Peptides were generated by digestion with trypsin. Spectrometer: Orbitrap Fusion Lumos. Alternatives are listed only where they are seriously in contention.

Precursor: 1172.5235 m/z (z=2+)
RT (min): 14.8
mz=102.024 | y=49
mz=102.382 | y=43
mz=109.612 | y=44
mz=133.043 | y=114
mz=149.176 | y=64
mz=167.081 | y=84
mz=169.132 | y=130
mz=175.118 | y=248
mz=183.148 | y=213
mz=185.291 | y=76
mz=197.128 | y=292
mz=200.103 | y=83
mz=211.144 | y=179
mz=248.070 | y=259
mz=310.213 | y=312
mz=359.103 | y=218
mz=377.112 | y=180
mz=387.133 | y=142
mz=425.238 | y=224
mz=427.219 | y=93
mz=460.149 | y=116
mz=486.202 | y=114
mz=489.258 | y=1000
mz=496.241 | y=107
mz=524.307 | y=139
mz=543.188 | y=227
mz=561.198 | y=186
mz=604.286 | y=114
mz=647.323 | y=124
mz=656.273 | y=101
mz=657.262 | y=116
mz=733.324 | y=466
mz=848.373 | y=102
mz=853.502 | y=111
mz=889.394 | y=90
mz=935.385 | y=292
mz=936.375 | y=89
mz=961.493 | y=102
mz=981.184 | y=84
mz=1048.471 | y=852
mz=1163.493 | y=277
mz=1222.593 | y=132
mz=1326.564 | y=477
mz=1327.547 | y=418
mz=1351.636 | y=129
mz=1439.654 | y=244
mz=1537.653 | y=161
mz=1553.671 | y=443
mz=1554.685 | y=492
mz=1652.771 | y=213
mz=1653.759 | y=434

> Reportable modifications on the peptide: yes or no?
Yes, the following: carbamidomethylation on C1.

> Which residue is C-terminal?
Arginine, R.

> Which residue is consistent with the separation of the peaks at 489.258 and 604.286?
The gap equals 115.028 and corresponds to aspartate (D), which has a residue mass of 115.027.

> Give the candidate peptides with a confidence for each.
C(cam)SETTLVNIYDLSDEDAGWR
Confidence: 99%

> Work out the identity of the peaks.
y4 = 489.258, y9 = 1048.471, y13 13C = 1554.685, y11 = 1326.564, y6 = 733.324, y13 = 1553.671, y8 = 935.385, y10 = 1163.493, b2 = 248.070, y1 = 175.118, y12 = 1439.654, b3-H2O = 359.103, y14 = 1652.771, b5-H2O = 561.198, b3 = 377.112, b4-H2O = 460.149, a1 = 133.043, y5 = 604.286

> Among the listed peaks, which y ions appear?
y1, y4, y5, y6, y8, y9, y10, y11, y12, y13 and y14.